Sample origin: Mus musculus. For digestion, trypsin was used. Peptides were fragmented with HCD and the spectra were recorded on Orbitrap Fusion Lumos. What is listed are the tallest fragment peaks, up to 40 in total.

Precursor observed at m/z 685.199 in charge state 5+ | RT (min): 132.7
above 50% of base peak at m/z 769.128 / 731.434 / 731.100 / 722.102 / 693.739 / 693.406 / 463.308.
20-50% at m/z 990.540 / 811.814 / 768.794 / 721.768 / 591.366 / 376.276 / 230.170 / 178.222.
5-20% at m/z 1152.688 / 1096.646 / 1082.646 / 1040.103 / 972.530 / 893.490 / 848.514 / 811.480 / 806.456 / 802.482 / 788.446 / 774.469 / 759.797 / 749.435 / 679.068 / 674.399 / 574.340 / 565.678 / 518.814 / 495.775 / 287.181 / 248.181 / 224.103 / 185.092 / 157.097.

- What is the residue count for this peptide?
  The peptide has 26 residues.

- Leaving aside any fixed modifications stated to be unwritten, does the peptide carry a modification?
  Yes, record a TMT 6/10/11-plex tag on the N-terminus, a TMT 6/10/11-plex tag on K6, a TMT 6/10/11-plex tag on K10 and a TMT 6/10/11-plex tag on K26.

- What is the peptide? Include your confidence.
  [TMT6plex]-AYGASK[TMT6plex]PFGK[TMT6plex]PAGTGLLQPSGGTQSK[TMT6plex] (almost certain, 99%)

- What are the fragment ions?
  731.434 (b16^3+ M+1) | 693.739 (b15^3+ M+1) | 463.308 (y2) | 693.406 (b15^3+) | 731.100 (b16^3+) | 769.128 (b17^3+ M+1) | 811.814 (b18^3+ M+1) | 230.170 (cleaved tag) | 768.794 (b17^3+) | 376.276 (y1) | 990.540 (y8) | 591.366 (y3) | 811.480 (b18^3+) | 565.678 (b10^3+) | 806.456 (y6) | 518.814 (b6^2+) | 972.530 (y8-H2O) | 574.340 (y3-NH3) | 495.775 (y8^2+) | 893.490 (y7) | 674.399 (b14^3+) | 287.181 (y3-H2O^2+) | 185.092 (internal PS) | 1152.688 (b17^2+) | 157.097 (internal PS-CO) | 788.446 (y6-H2O) | 749.435 (y5)

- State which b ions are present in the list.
  b6, b10, b14, b15, b16, b17 and b18.

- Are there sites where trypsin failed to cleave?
  No.